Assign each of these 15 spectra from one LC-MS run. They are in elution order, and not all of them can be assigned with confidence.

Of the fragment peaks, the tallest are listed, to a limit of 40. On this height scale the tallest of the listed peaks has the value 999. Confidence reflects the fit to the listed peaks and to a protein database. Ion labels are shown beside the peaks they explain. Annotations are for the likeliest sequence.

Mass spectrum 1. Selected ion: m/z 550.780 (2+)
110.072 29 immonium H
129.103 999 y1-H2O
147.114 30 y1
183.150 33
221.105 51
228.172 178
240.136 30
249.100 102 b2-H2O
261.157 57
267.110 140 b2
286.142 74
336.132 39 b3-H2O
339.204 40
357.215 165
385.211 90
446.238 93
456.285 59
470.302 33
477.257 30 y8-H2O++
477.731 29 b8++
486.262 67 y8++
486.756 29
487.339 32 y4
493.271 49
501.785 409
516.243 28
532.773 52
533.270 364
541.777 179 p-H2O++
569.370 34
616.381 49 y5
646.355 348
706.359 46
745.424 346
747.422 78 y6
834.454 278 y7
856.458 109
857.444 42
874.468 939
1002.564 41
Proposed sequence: EHSMEIARK
ID confidence: firm, 99%
Chemical formula: C45H77N15O15S
From protein: 2Fe-2S ferredoxin-type iron-sulfur binding domain protein (DEACI_0771, A0A8S0XXD4)
Position in protein: 577-585

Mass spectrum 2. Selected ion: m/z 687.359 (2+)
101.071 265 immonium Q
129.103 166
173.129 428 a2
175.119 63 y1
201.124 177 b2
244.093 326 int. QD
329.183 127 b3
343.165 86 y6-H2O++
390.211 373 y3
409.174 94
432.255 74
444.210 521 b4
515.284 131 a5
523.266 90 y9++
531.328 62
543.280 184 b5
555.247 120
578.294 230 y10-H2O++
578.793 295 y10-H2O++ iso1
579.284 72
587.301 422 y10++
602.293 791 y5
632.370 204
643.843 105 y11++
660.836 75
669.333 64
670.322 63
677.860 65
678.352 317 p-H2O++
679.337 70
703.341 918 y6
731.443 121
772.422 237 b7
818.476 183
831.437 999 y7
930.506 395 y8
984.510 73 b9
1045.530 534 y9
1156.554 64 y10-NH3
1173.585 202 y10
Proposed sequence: SLQDVKTPDQSR
ID confidence: firm, 99%
Chemical formula: C56H96N18O22
From protein: 3-deoxy-8-phosphooctulonate synthase/3-deoxy-7-phosphoheptulonate synthase (DEACI_3137, A0A8S0X1Z1)
Position in protein: 336-347

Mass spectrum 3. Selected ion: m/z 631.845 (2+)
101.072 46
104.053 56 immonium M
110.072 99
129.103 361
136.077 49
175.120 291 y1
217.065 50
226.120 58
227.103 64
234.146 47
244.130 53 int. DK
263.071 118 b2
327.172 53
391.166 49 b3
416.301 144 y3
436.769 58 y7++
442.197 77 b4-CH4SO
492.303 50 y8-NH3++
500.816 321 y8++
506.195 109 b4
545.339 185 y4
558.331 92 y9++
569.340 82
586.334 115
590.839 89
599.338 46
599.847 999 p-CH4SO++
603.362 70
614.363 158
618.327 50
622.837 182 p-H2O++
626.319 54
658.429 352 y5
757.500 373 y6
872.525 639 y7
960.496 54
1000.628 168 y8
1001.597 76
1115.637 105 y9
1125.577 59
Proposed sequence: M(ox)DKDVLELKR
ID confidence: firm, 99%
Chemical formula: C53H95N15O18S
From protein: 1-deoxy-D-xylulose-5-phosphate synthase (DEACI_0331, A0A8S0WKY8)
Position in protein: 1-10

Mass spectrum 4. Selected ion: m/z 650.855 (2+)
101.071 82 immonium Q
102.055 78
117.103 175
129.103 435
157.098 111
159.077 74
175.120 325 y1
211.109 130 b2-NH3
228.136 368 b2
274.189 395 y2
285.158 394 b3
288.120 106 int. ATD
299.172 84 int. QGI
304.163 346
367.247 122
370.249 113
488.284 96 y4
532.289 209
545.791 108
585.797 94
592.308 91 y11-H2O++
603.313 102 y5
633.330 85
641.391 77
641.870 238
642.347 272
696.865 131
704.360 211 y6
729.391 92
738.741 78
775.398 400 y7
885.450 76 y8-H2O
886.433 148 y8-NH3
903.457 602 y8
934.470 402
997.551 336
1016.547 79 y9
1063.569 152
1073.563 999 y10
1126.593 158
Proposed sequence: VQGIQATDVDVR
ID confidence: good, 90%
Chemical formula: C54H93N17O20
From protein: UPF0272 protein DICTH 1434 (DEACI_2547, A0A8S0XXN3)
Position in protein: 52-63

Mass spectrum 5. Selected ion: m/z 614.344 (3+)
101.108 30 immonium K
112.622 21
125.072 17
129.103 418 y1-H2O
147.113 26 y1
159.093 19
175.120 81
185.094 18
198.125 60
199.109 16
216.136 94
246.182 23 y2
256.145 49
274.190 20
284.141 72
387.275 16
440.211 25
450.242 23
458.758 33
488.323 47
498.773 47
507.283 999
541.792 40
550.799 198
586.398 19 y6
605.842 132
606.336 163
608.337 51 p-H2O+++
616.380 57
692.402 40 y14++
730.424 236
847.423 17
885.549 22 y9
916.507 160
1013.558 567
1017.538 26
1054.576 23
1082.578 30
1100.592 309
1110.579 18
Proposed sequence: EAKEPESGKDALGLAVVK
ID confidence: good, 90%
Chemical formula: C80H137N21O28
From protein: CRISPR-associated protein Cas10/Cmr2, subtype III-B (DEACI_0433, A0A8S0XCT3)
Position in protein: 440-457
Probable second peptide in the scan: KSPWNQTLVR, charge 2, m/z 614.85; its peaks: y1 175.120, b2 216.136, y2 274.190, y3 387.275, y4 488.323, y5 616.380, y6 730.424, y7 916.507, y8 1013.558, b9 1054.576, y9 1100.592

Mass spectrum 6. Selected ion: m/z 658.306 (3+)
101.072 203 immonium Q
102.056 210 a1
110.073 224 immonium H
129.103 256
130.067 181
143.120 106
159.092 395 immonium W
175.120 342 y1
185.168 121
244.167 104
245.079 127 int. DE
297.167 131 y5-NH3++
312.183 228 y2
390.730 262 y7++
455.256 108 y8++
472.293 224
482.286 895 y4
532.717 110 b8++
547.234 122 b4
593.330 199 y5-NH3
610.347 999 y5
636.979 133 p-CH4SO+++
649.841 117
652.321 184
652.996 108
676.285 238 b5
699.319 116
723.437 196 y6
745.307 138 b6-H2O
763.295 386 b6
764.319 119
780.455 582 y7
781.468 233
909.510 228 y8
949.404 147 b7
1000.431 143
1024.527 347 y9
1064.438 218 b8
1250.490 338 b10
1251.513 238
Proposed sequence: ERNM(ox)ESWDEGLQGIHR
ID confidence: firm, 99%
Chemical formula: C81H125N27O29S
From protein: 4-hydroxy-3-methylbut-2-enyl diphosphate reductase (ispH, A0A8S0WGN4)
Position in protein: 309-324

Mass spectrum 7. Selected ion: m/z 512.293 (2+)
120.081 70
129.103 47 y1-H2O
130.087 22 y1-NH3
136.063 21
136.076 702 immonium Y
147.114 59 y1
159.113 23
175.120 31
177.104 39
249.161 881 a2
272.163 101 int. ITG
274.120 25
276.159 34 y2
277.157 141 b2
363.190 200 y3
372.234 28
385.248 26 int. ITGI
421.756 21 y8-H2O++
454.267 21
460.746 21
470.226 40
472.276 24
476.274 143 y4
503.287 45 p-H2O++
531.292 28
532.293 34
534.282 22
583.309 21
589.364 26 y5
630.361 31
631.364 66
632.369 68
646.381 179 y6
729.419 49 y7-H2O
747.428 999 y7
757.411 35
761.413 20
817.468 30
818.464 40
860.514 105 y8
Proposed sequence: YITGIISEK
ID confidence: firm, 99%
Chemical formula: C47H78N10O15
From protein: Methylthioribose-1-phosphate isomerase (mtnA, A0A8S0X6P2)
Position in protein: 319-327

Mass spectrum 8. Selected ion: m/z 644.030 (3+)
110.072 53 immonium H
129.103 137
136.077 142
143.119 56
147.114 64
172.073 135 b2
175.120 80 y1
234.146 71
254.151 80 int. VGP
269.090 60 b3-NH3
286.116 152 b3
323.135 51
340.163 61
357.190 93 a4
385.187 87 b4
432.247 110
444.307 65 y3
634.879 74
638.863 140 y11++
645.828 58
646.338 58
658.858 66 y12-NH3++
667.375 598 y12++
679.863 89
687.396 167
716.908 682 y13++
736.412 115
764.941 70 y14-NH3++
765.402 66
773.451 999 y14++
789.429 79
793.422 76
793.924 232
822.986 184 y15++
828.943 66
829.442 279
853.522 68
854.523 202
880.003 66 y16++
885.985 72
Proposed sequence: GNNVLVGPAAVEHLDRLR
ID confidence: good, 90%
Chemical formula: C83H140N28O25
From protein: Uncharacterized protein (DEACI_0292, A0A8S0XAB8)
Position in protein: 134-151

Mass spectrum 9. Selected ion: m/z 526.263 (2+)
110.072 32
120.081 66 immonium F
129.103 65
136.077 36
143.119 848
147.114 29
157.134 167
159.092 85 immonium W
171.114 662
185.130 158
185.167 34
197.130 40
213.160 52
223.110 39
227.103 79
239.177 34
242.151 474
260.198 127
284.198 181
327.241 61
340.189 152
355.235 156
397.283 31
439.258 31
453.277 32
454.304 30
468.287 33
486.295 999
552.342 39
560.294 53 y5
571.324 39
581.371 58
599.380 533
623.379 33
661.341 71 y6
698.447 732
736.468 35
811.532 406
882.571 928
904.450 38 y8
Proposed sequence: FGWTAAGWR
ID confidence: good, 90%
Chemical formula: C51H66N14O11
From protein: Epoxyqueuosine reductase QueG (DEACI_1964, A0A8S0WPZ7)
Position in protein: 390-398
Probable second peptide in the scan: AVALVLPELK, charge 2, m/z 526.84; its peaks: y1 147.114, b2 171.114, b3 242.151, y2 260.198, b4 355.235, b5 454.304, y4 486.295, y5 599.380, y6 698.447, y7 811.532, y8 882.571

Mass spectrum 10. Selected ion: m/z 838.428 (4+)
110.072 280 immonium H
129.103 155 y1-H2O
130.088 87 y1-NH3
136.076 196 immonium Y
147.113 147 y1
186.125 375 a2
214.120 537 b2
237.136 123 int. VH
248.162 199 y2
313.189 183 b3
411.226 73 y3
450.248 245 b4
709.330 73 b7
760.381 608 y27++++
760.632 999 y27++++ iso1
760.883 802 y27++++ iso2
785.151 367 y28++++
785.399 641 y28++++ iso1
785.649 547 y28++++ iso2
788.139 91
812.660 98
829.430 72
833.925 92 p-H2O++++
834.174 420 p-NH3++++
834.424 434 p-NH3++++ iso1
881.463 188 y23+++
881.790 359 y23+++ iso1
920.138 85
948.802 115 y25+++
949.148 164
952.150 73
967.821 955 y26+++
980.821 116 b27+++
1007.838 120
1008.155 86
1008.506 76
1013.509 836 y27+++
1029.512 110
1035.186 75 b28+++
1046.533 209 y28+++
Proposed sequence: NVVHGSDSPASAEREIGLYFRPEEVLSYTK
ID confidence: good, 90%
Chemical formula: C148H228N40O49
From protein: Nucleoside diphosphate kinase (ndk, A0A8S0X3A2)
Position in protein: 112-141

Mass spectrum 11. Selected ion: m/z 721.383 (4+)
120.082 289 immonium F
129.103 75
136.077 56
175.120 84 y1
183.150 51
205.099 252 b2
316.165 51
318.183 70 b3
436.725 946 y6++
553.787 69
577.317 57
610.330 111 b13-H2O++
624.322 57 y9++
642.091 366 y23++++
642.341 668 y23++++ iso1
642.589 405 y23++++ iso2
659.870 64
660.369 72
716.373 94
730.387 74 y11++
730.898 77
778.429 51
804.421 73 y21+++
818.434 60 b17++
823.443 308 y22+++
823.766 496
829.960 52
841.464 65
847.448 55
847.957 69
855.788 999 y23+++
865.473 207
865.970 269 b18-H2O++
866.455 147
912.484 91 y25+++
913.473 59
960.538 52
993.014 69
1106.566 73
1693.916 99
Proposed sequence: FGLPGGTLRPGSPADLVLFDPEWRER
ID confidence: good, 90%
Chemical formula: C132H200N36O37
From protein: Dihydroorotase (pyrC, A0A8S0W549)
Position in protein: 369-394

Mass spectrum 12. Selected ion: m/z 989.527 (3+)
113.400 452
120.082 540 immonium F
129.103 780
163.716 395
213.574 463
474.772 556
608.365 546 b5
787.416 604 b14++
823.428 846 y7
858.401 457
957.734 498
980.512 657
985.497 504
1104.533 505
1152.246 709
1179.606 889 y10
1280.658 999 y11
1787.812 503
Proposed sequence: FLPHIPPEQFPAQALTNELYIESGVR
ID confidence: tentative, 60%

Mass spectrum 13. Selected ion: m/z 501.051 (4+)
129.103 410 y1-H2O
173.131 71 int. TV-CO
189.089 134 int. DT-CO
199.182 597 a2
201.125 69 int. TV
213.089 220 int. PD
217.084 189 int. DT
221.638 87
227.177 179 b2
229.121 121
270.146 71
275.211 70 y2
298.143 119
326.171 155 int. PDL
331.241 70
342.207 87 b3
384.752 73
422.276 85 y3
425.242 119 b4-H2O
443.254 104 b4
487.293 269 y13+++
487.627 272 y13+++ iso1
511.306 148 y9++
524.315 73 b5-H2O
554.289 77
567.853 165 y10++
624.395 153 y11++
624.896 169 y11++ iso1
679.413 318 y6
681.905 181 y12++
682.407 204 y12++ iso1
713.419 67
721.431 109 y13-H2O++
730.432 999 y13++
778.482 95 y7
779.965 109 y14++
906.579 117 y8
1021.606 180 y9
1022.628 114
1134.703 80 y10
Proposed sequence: IIDTVPDLIDKVSGLFKK
ID confidence: firm, 99%
Chemical formula: C93H157N21O27
From protein: Spore_ytfJ: sporulation protein YtfJ (DEACI_2572, A0A8S0X5Z0)
Position in protein: 116-133

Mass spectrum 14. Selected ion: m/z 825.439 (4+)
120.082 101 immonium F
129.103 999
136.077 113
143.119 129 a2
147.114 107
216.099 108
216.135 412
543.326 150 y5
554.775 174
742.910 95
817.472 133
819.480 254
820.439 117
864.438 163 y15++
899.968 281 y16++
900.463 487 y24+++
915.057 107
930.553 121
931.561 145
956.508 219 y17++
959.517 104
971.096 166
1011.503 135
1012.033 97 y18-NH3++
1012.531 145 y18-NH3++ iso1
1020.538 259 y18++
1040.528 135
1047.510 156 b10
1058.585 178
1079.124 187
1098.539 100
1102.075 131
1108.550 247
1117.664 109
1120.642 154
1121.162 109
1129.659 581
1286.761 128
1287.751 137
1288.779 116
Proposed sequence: AVVDKSNFADLVQLAEDLEARGWLDLPASR
ID confidence: tentative, 60%

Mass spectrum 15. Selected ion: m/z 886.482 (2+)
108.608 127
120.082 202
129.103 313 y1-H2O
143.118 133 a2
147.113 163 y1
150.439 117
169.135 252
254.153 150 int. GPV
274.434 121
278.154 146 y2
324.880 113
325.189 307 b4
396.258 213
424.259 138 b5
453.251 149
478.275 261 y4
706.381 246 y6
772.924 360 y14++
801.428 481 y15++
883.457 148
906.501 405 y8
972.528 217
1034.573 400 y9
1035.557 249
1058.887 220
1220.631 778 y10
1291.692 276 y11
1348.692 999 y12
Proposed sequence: VAGPVGAWQSILDSIMK
ID confidence: firm, 99%
Chemical formula: C80H130N20O23S
From protein: Flagellar hook-length control protein signature (DEACI_0247, A0A8S0Y4H3)
Position in protein: 205-221

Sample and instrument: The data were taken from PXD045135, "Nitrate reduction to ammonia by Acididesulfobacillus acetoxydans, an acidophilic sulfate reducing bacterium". The sample under study is from Acididesulfobacillus acetoxydans. Experimental condition: strain: DSM 29876; material: cells; medium: anoxic basal medium with glycerol and yeast extract; time: mid-exponential phase; treatment: nitrate as electron acceptor (20 mM nitrate). Protein cleavage by trypsin. Fragment spectra were generated by HCD and measured on Orbitrap Exploris 480.